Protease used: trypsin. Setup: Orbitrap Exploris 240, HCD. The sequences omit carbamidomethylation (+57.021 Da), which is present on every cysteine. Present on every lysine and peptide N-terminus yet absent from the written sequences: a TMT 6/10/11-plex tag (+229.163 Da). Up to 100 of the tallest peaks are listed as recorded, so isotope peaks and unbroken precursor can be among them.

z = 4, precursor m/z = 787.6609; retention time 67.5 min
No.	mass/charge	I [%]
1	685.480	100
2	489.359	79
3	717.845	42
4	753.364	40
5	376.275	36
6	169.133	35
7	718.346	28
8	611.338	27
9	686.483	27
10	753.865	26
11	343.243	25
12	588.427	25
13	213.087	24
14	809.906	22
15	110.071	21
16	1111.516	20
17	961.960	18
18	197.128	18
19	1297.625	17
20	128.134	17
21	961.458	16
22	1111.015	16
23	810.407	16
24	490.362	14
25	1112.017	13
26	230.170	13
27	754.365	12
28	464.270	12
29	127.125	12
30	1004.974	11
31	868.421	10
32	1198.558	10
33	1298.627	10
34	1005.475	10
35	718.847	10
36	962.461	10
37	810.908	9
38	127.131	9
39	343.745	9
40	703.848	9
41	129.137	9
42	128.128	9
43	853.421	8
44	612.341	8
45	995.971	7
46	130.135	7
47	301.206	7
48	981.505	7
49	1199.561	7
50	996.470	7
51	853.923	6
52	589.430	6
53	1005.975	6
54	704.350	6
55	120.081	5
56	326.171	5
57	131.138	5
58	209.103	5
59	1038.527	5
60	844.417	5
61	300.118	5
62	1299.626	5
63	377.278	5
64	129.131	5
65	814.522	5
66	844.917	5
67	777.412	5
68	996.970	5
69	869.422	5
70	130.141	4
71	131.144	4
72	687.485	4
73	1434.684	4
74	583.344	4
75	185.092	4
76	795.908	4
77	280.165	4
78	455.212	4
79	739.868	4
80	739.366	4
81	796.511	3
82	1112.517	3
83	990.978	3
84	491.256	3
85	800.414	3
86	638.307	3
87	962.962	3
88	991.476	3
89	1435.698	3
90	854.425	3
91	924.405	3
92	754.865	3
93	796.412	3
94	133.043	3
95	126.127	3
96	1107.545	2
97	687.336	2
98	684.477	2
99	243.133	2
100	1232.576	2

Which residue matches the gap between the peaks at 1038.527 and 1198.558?
The match is cysteine (C) with carbamidomethylation: gap 160.031, residue mass 160.031.

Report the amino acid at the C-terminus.
That is lysine (K).

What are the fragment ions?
{"376.275": "y1", "489.359": "y2", "588.427": "y3", "685.480": "y4", "343.243": "y4++", "814.522": "y5", "301.206": "b1", "464.270": "b2", "611.338": "b3", "868.421": "b5", "981.505": "b6", "1038.527": "b7", "1198.558": "b8", "1297.625": "b9", "1434.684": "b10", "717.845": "b10++", "753.364": "b11++", "809.906": "b12++", "853.421": "b13++", "961.458": "b15++", "1004.974": "b16++", "1111.015": "b18++", "796.511": "y5-H2O", "844.417": "b13-H2O++", "995.971": "b16-H2O++", "583.344": "a3", "169.133": "internal PV-CO", "185.092": "internal SP", "197.128": "internal PV", "209.103": "internal HA", "213.087": "internal PD", "243.133": "internal LE", "300.118": "internal DSP", "326.171": "internal PDL", "455.212": "internal PDLE", "110.071": "imm(H)", "120.081": "imm(F)", "133.043": "imm(C(cam))", "230.170": "tag ion", "126.127": "reporter", "127.125": "reporter", "127.131": "reporter", "128.128": "reporter", "128.134": "reporter", "129.131": "reporter", "129.137": "reporter", "130.135": "reporter", "130.141": "reporter", "131.138": "reporter", "131.144": "reporter", "343.745": "y4++ 13C", "377.278": "y1 13C", "490.362": "y2 13C", "589.430": "y3 13C", "612.341": "b3 13C", "686.483": "y4 13C", "687.485": "y4 13C2", "718.346": "b10++ 13C", "718.847": "b10++ 13C2", "753.865": "b11++ 13C", "754.365": "b11++ 13C2", "754.865": "b11++ 13C3", "810.407": "b12++ 13C", "810.908": "b12++ 13C2", "844.917": "b13-H2O++ 13C", "853.923": "b13++ 13C", "854.425": "b13++ 13C2", "869.422": "b5 13C", "961.960": "b15++ 13C", "962.461": "b15++ 13C2", "962.962": "b15++ 13C3", "996.470": "b16-H2O++ 13C", "996.970": "b16-H2O++ 13C2", "1005.475": "b16++ 13C", "1005.975": "b16++ 13C2", "1111.516": "b18++ 13C", "1112.017": "b18++ 13C2", "1112.517": "b18++ 13C3", "1199.561": "b8 13C", "1298.627": "b9 13C", "1299.626": "b9 13C2", "1435.698": "b10 13C"}

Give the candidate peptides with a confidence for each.
AYFPCIGCVHAISTDSPDLEPVLK
Confidence in the match: secure